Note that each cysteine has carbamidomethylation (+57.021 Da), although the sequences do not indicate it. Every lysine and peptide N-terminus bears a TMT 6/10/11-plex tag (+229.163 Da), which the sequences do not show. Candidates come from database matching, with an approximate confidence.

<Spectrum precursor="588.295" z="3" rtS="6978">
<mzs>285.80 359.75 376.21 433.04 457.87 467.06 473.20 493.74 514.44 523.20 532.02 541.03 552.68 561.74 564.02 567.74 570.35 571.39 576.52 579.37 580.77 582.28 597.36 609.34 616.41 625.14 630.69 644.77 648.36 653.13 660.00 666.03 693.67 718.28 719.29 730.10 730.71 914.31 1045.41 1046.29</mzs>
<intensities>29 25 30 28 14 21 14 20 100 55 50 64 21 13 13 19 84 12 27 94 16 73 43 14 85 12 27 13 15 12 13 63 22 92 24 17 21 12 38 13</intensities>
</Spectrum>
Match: DLEDETLWVEER 0.90
Mods: only the fixed ones
Molecular formula: C74[13C]4H120N17[15N]O28
Calculated mass: 1761.8624 Da
Cleavages seen: 5 of 11
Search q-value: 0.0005
Stretches of unproven order: D1-L2, E3-L7, E11-R12
Explained peaks: y5^2 = 359.75; y3 = 433.04; y7^2 or b6^2 = 467.06; b7-H2O^2 = 514.44; b7^2 = 523.20; y4 = 532.02; parent-H2O^3 = 582.28; b8^2 = 616.41; y10^2 = 653.13; b9^2 = 666.03; y5 = 718.28; y5+i = 719.29; b10^2 = 730.71; b6-H2O or y7-H2O = 914.31; b7 = 1045.41; b7+i = 1046.29

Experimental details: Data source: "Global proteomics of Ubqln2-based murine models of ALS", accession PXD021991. Species listed for the study: Homo sapiens and Mus musculus. Cleavage enzyme: trypsin. The data were collected using CID fragmentation. Low-resolution MS/MS; allow 0.5 m/z on fragment masses.